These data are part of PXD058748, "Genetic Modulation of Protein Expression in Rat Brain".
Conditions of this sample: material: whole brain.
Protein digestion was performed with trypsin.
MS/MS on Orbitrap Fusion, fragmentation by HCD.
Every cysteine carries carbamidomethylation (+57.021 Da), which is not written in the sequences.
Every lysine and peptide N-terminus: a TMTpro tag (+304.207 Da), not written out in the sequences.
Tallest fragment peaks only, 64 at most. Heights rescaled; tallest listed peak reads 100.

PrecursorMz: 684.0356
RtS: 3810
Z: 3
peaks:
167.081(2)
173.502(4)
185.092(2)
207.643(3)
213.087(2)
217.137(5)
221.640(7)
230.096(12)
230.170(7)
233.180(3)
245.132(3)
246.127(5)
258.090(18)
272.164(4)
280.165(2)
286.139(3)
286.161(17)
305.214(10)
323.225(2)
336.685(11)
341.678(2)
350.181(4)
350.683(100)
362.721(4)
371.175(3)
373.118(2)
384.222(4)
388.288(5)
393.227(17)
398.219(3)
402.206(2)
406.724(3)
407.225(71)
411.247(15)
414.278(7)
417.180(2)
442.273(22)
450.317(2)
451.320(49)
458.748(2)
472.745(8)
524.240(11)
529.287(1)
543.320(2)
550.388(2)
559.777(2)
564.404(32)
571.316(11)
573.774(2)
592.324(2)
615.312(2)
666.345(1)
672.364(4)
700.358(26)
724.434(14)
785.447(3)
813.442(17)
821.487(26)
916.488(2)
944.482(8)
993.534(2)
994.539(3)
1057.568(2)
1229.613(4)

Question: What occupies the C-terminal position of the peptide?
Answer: Lysine (K)

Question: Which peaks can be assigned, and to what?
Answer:
m/z 451.320: y1
m/z 564.404: y2
m/z 724.434: y3
m/z 362.721: y3++
m/z 821.487: y4
m/z 411.247: y4++
m/z 993.534: y6
m/z 442.273: b1
m/z 221.640: b1++
m/z 571.316: b2
m/z 286.161: b2++
m/z 700.358: b3
m/z 350.683: b3++
m/z 813.442: b4
m/z 407.225: b4++
m/z 944.482: b5
m/z 472.745: b5++
m/z 1057.568: b6
m/z 529.287: b6++
m/z 1229.613: b8
m/z 615.312: b8++
m/z 341.678: b3-H2O++
m/z 398.219: b4-H2O++
m/z 414.278: a1
m/z 543.320: a2
m/z 672.364: a3
m/z 785.447: a4
m/z 916.488: a5
m/z 185.092: int DP-CO
m/z 213.087: int DP
m/z 217.137: int LM-CO
m/z 230.096: int PC-CO
m/z 245.132: int LM
m/z 258.090: int PC
m/z 286.139: int LGD
m/z 371.175: int PCL
m/z 373.118: int DPC
m/z 417.180: int MLGD
m/z 305.214: tag ion
m/z 994.539: y6 13C

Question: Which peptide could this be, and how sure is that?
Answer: HEELMLGDPCLK [firm, 99%]